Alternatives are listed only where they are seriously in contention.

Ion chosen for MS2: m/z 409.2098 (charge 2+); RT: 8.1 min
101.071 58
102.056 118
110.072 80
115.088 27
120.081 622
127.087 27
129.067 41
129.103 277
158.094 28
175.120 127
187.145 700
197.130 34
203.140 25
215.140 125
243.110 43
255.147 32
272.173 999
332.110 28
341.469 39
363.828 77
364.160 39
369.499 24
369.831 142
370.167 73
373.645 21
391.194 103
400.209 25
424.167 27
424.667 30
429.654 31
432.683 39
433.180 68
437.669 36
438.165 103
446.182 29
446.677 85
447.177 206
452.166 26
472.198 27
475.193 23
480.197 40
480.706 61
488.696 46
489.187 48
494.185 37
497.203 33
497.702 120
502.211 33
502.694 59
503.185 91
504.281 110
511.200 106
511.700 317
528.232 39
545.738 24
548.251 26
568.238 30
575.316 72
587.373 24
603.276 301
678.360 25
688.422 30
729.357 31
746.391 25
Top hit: TLTDDPR
Probability correct: 80%
Matched peaks: 158.094 y1-NH3 | 175.120 y1 | 187.145 a2 | 197.130 b2-H2O | 215.140 b2 | 255.147 y2-NH3 | 272.173 y2 | 332.110 TDD internal | 370.167 y3-NH3 | 400.209 precursor-H2O 2+ | 528.232 b5-H2O | 603.276 y5

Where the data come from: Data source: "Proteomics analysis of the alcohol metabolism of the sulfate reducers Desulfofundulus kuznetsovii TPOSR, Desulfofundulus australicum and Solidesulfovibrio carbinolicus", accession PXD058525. Conditions of this sample: material: cells; genotype: wild type; treatment: electron donor: ethanol; dose: 20 mM; medium: sulfate basal medium with cobalt and vitamin B12; time: mid-exponential phase. Proteolysis: trypsin. Spectra were acquired by HCD fragmentation; the instrument was Orbitrap Exploris 480.